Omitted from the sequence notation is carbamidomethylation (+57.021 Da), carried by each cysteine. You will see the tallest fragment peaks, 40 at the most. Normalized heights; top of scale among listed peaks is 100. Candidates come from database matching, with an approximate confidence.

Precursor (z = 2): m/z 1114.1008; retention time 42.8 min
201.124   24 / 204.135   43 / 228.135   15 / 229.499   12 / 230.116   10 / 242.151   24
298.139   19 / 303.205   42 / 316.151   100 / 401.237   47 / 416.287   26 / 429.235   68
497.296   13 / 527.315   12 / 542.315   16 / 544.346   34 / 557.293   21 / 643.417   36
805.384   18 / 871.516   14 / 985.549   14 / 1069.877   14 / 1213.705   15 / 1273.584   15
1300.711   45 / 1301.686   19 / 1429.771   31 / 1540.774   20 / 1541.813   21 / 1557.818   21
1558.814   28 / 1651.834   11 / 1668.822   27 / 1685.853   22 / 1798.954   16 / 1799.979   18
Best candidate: ISDILQQESDLNDIVQLVGK
Reliability: 0.99
Mods: none
Formula: C96H163N25O35
Calculated monoisotopic mass: 2226.1743 Da
Intensity explained: 78%
Cleavages seen: 13 of 19
Annotation: b2 = 201.124, y2 = 204.135, int(LN) = 228.135, int(LQ) = 242.151, b3-H2O = 298.139, y3 = 303.205, b3 = 316.151, a4 = 401.237, y4 = 416.287, b4 = 429.235, y5-NH3 = 527.315, b5 = 542.315, y5 = 544.346, y6 = 643.417, y8 = 871.516, y12 = 1300.711, y13 = 1429.771, y14-NH3 = 1540.774, y14 = 1557.818, y14 isotope = 1558.814, y15-NH3 = 1668.822, y15 = 1685.853, y16 = 1798.954

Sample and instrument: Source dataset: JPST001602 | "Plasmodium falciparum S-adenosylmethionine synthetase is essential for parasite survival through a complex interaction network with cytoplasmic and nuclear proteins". Recorded for this sample: organism: Plasmodium falciparum; strain: NF54; extract: streptavidin pull-down of biotinylated proteins; method: nanoLC-MS/MS Orbitrap Exploris 480 DDA positive mode. Proteins were subjected to digestion with trypsin. Fragmentation | HCD.